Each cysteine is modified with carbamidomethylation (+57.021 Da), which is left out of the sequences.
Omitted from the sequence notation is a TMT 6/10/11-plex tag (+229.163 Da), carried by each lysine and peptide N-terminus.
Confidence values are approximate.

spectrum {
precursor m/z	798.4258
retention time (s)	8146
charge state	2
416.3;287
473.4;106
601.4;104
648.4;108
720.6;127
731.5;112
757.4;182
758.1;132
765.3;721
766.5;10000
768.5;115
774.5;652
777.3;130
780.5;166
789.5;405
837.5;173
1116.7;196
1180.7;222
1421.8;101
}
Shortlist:
- ADNAFM[Oxidation]LLTQAR, probability 0.90
Error: +1.9 ppm; Backbone bonds with an ion: 3 of 11; Neutral mass: 1594.837 Da; Residues the ladder does not order: A1-D2, N3-A4, F5-A11
Assignments: 416.3 b2; 601.4 b4; 731.5 b5-NH3; 789.5 p-H2O 2+; 1180.7 y10; 1421.8 b11

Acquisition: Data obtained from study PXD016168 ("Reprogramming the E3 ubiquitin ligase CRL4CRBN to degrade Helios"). The sample was sourced from Homo sapiens. The sample: run type: fraction series; strain: Jurkat; material: cells; health: T-cell acute lymphoblastic leukemia cell line; time: 4 hours; tmt channels: vehicle (DMSO) x3, ALV1 1 µM, ALV2 1 µM; fraction: 20. Peptides were produced with trypsin as the protease. The mass spectrometer used was Orbitrap Fusion Lumos, with CID as the fragmentation method. Fragment tolerance: 0.5 m/z.